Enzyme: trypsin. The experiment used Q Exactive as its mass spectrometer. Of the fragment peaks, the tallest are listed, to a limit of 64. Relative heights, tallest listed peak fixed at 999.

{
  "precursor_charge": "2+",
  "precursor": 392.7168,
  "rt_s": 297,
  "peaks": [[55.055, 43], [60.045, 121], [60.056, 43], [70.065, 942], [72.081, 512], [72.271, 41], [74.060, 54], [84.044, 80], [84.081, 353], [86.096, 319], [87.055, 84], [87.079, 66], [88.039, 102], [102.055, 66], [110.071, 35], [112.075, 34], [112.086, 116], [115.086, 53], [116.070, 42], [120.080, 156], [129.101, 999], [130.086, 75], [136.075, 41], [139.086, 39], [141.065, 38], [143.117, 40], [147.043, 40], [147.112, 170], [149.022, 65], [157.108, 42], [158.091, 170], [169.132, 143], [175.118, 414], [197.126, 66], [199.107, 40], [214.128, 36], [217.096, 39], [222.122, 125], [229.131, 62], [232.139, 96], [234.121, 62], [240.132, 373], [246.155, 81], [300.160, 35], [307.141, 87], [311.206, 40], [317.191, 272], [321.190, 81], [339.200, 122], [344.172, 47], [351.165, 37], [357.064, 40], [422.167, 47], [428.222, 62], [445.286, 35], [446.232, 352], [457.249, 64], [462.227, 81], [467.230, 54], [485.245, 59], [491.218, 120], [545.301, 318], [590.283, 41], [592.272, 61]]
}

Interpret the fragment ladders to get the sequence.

The neutral mass of the precursor (m/z 392.7168, 2+) is 783.419 Da.

Stepping through the y ions from the C-terminus, beginning from water plus a proton (19.018):
y1 175.118: +156.100 = R
y2 246.155: +71.037 = A
y3 317.191: +71.036 = A
y4 446.232: +129.041 = E
y5 545.301: +99.069 = V
The last y ion falls 239.13 short of MH+, which corresponds to a stretch that the mass alone does not identify

The b series goes from the N-terminus, and its starting value is a proton (1.007):
b(n) 240.132: +239.125 = a stretch that the mass alone does not identify
b(n) 339.200: +99.068 = V

Combined: <239.125>VEAAR. These steps give only the mass of each gap.

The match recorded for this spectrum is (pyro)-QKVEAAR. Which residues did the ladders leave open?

- (pyro)-QK: calculated 239.127, observed 239.125
Peptide mass: 783.424 Da (calculated).

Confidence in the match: 99%
Marked peaks: imm V 72.08; a1 84.04; imm K-NH3 84.08; imm E 102.06; imm R-NH3 112.09; y1-H2O 157.11; y1-NH3 158.09; y1 175.12; b2-H2O 222.12; y2-NH3 229.13; b2 240.13; y2 246.16; a3 311.21; y3 317.19; b3-H2O 321.19; b3 339.20; y4-H2O 428.22; y4 446.23; y5 545.30